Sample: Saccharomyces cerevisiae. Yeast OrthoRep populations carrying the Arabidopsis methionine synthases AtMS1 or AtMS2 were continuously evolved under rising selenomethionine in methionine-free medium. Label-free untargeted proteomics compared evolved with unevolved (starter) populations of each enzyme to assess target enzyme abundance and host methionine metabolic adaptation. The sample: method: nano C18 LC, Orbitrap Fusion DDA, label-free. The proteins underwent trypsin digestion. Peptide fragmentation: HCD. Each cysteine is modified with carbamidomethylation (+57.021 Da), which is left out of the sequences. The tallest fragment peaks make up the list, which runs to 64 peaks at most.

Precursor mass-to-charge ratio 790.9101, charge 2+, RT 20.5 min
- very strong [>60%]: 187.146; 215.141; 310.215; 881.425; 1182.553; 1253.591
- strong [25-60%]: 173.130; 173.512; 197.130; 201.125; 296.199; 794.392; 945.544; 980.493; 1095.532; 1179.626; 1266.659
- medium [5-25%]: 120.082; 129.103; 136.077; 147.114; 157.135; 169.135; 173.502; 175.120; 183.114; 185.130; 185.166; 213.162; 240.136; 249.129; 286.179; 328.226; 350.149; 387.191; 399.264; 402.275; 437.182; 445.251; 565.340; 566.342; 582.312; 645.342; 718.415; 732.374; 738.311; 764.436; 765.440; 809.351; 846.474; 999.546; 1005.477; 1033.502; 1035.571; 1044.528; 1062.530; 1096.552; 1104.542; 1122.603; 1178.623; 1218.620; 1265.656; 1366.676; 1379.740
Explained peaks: int(LA-CO) 157.135, int(LA) 185.130, a2 187.146, b2-H2O 197.130, b2 215.141, y2 249.129, int(TLA) 286.179, int(PVV) 296.199, b3-H2O 310.215, b3 328.226, int(PDH) 350.149, int(LASD) 387.191, b4 399.264, int(SPDH) 437.182, y4 445.251, y5 582.312, int(PDHPVV) 645.342, y7 794.392, y8 881.425, y9 980.493, y10 1095.532, y11 1182.553, y12 1253.591, y13 1366.676
Candidate: LTLASDVSPDHPVVM (0.99)
Mods: none
Chemical formula: C69H113N17O23S
Monoisotopic mass: 1579.7916 Da
Mass error: +8.9 ppm
Matched intensity: 56%
Cleavages seen: 10 of 14
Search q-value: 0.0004
Source protein: Carbamoyl phosphate synthase arginine-specific large chain (CPA2, P03965)
Protein's organism: Saccharomyces cerevisiae
Measured neutral mass: 1579.806 Da